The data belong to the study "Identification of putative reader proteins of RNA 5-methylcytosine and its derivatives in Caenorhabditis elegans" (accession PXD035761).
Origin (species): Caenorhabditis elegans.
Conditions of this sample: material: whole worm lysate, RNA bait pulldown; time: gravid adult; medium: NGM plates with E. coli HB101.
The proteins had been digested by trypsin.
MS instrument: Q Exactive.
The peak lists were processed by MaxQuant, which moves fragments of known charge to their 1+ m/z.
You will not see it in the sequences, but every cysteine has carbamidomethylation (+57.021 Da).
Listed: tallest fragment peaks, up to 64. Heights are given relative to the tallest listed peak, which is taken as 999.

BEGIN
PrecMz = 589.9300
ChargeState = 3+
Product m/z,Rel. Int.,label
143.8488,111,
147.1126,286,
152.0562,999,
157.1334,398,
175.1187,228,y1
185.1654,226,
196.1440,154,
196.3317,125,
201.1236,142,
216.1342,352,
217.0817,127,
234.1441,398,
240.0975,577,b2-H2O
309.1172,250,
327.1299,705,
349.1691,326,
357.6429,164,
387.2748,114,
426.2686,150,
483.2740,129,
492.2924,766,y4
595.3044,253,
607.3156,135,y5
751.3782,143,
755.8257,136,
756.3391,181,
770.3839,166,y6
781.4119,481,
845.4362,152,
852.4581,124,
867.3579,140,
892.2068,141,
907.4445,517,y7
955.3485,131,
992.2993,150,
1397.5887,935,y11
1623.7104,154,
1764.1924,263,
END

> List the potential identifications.
1) EQLSDQCHYDFGLR (prob. 99%)

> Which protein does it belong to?
Dynein heavy chain, cytoplasmic (dhc-1, Q19020), residues 2028 to 2041.

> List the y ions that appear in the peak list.
y1, y4, y5, y6, y7 and y11.